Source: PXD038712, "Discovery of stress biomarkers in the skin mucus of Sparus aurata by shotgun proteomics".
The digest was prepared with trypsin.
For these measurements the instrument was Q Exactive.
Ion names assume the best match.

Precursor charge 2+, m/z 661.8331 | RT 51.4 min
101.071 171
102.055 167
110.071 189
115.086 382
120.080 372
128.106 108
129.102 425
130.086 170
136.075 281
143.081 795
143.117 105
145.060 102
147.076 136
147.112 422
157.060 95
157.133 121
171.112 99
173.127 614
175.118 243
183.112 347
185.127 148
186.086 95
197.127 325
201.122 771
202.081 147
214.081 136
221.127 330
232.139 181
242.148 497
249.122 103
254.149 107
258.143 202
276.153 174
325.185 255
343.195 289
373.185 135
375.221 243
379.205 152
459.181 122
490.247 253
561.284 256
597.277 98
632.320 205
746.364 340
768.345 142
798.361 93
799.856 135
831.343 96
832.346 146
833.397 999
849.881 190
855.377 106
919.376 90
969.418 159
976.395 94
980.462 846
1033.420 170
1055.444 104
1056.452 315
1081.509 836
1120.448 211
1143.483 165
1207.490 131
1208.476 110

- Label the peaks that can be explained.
  immonium E 102.055 | a2 115.086 | immonium F 120.080 | y1-H2O 129.102 | y1-NH3 130.086 | b2 143.081 | int(AV-CO) 143.117 | y1 147.112 | int(AV) 171.112 | int(VT-CO) 173.127 | int(VT-H2O) 183.112 | int(NA) 186.086 | int(VT) 201.122 | int(SN) 202.081 | int(TF-CO) 221.127 | b3 242.148 | int(TF) 249.122 | y2-H2O 258.143 | y2 276.153 | b4-H2O 325.185 | b4 343.195 | y3 375.221 | y4 490.247 | y5 561.284 | y6 632.320 | y7 746.364 | y8 833.397 | y9 980.462 | y10 1081.509

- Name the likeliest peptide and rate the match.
  AAVTFSNAADVEK
Conf.: firm